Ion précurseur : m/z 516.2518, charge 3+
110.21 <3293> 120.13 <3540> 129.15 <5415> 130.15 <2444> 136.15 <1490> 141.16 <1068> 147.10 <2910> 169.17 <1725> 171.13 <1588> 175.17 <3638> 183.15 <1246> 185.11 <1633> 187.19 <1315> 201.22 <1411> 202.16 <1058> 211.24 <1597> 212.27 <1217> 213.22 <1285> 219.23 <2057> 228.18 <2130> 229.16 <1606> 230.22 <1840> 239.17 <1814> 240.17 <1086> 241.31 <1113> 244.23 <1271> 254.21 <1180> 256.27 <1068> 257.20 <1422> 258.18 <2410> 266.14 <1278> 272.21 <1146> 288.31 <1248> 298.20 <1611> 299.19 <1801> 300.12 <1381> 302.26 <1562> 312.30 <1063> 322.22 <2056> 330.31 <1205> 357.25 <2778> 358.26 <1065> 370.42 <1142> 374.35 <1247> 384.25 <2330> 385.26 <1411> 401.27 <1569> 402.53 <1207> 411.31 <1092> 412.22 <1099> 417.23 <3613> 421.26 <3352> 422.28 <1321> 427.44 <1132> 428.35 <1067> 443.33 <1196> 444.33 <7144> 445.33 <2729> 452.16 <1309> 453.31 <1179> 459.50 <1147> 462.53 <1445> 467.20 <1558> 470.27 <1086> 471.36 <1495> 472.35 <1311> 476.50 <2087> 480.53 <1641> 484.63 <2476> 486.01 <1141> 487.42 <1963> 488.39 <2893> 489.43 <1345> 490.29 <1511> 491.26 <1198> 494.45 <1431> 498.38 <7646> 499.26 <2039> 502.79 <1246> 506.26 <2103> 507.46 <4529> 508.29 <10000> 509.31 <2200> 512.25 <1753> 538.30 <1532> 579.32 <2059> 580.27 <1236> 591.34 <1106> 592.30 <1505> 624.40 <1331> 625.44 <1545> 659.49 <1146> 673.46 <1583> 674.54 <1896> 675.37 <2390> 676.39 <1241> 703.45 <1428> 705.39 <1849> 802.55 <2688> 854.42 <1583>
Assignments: 175.17: y1, 322.22: y2, 421.26: y3, 508.29: y4, 579.32: y5, 384.25: b3, 512.25: b4, 625.44: b5, 854.42: b7, 490.29: y4-H2O, 219.23: a2, 110.21: immonium H, 120.13: immonium F, 422.28: y3 isotope, 509.31: y4 isotope
Assignment: FVHQLDNNASVM[Oxidation]R, probability 0.99
Modifications: oxidation on M12
Elemental formula: C65H103N21O21S
Error: -1.4 ppm
Intensity explained: 22%
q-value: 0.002
Precursor neutral mass: 1545.734 Da

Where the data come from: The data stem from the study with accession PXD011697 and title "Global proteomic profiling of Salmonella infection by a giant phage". The specimen is from Salmonella phage SPN3US. Digestion was done with trypsin. The peptides were measured on Orbitrap Fusion Lumos. Fragment m/z values are accurate only to about 0.5.